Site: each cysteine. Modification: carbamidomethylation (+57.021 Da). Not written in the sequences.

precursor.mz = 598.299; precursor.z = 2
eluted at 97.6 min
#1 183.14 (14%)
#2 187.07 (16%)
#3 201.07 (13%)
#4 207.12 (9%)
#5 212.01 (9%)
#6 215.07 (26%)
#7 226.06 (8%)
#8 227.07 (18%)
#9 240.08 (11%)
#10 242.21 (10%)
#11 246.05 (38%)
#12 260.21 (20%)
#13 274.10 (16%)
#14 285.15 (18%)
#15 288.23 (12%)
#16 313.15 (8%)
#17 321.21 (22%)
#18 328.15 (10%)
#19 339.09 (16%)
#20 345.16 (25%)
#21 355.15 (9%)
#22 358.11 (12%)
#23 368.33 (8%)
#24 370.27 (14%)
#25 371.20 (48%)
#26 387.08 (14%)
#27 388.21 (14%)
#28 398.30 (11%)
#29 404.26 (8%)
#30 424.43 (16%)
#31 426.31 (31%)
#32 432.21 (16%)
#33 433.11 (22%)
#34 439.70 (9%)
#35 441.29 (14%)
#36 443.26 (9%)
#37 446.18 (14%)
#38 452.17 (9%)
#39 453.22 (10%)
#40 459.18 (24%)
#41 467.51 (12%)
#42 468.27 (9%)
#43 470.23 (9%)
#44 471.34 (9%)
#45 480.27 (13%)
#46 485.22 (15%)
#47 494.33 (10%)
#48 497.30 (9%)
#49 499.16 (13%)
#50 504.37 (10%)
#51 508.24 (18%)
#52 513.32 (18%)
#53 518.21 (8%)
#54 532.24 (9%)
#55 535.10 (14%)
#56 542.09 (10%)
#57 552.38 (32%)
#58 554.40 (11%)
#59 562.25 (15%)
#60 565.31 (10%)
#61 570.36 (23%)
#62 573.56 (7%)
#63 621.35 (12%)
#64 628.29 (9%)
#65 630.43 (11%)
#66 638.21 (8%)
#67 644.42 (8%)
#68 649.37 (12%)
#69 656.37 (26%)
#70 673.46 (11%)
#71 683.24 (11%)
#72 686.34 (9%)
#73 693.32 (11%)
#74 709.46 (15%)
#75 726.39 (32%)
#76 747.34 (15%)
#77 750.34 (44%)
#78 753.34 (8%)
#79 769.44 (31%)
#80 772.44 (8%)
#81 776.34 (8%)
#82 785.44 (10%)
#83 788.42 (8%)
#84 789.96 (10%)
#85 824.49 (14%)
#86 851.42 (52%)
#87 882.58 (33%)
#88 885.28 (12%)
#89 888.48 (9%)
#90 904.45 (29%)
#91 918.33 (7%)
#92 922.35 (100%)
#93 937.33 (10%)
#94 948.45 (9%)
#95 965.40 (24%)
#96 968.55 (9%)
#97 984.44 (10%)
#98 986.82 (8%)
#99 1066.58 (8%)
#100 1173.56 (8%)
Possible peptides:
1. CLATGNFGDLK - 99%
Modifications: only the fixed ones; Explained intensity: 29%; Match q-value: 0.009; Source protein: DNA-directed RNA polymerase subunit beta (CGC20_4115, A0A3S7X436); Position in protein: 456-466
Peak annotations:
242.21  y(2)-H2O
246.05  a(2)
260.21  y(2)
274.10  b(2)
345.16  b(3)
426.31  y(8)^2
432.21  y(4)
446.18  b(4)
485.22  b(5)-H2O
562.25  y(5)-NH3
693.32  y(6)
747.34  b(7)-NH3
750.34  y(7)
851.42  y(8)
904.45  y(9)-H2O
918.33  b(9)-H2O
922.35  y(9)

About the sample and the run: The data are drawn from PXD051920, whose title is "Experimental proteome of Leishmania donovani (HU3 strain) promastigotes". The sample comes from Leishmania donovani. Deep proteome profiling of Leishmania donovani HU3 promastigotes used for proteogenomic re-annotation of the genome, including new protein-coding genes, N-terminal extensions and post-translational modifications. A single cultured sample was digested by different procedures (S-Trap or in-gel, trypsin or chymotrypsin) and analysed by LC-MS/MS; there are no experimental groups. Sample conditions: strain: HU3; material: promastigote cells; time: mid-logarithmic growth phase; medium: RPMI with 10% fetal bovine serum and hemin. Protein cleavage by trypsin. What were the spectra measured on? LTQ Orbitrap Velos. Fragment tolerance: 0.5 m/z.